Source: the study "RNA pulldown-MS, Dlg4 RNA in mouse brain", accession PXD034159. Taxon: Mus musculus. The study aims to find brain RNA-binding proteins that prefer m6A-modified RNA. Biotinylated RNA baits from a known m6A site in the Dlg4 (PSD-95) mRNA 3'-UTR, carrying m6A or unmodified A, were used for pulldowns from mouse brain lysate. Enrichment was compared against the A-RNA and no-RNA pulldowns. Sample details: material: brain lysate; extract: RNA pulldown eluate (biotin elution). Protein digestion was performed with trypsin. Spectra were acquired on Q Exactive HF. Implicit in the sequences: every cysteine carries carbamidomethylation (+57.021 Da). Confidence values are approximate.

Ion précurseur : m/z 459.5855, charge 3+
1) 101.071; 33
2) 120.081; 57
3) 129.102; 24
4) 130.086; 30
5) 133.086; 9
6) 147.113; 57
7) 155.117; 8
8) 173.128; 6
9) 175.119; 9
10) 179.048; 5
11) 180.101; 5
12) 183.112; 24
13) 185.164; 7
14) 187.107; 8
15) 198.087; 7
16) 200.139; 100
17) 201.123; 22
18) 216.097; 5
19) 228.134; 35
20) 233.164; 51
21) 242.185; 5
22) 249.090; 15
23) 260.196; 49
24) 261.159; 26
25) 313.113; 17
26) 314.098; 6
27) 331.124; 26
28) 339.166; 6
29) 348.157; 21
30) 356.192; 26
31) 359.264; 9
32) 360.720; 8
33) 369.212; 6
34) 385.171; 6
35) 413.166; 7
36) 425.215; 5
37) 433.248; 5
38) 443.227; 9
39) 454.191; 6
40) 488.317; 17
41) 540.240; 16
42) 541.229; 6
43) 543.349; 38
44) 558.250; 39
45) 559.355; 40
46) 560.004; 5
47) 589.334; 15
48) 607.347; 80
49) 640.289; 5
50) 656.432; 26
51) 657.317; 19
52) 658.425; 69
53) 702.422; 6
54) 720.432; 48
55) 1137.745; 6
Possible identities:
  NLQSDVLM[Oxidation]TVIK, probability 99%
Modified residues: oxidation on M8
Molecular formula: C59H105N15O20S
Precursor mass error: -2.5 ppm
Cleavages seen: 9 of 11
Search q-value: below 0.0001
Source protein: ATP-dependent DNA/RNA helicase DHX36 (Dhx36, Q8VHK9)
Position in protein: 333-344
Measured neutral mass: 1375.735 Da
Residues the ladder does not order: N1-L2, M8-T9
Annotated peaks:
mz,ion
147.113,y1
260.196,y2
359.264,y3
607.347,y5
720.432,y6
360.720,y6 2+
228.134,b2
356.192,b3
443.227,b4
558.250,b5
657.317,b6
129.102,y1-H2O
130.086,y1-NH3
242.185,y2-H2O
543.349,y5-CH4SO
589.334,y5-H2O
656.432,y6-CH4SO
702.422,y6-H2O
339.166,b3-NH3
425.215,b4-H2O
540.240,b5-H2O
541.229,b5-NH3
640.289,b6-NH3
200.139,a2
173.128,internal-TV-CO
183.112,internal-TV-H2O
198.087,internal-QS-H2O
201.123,internal-TV
216.097,internal-QS
249.090,internal-M[Oxidation]T
313.113,internal-QSD-H2O
331.124,internal-QSD
348.157,internal-M[Oxidation]TV
101.071,immonium Q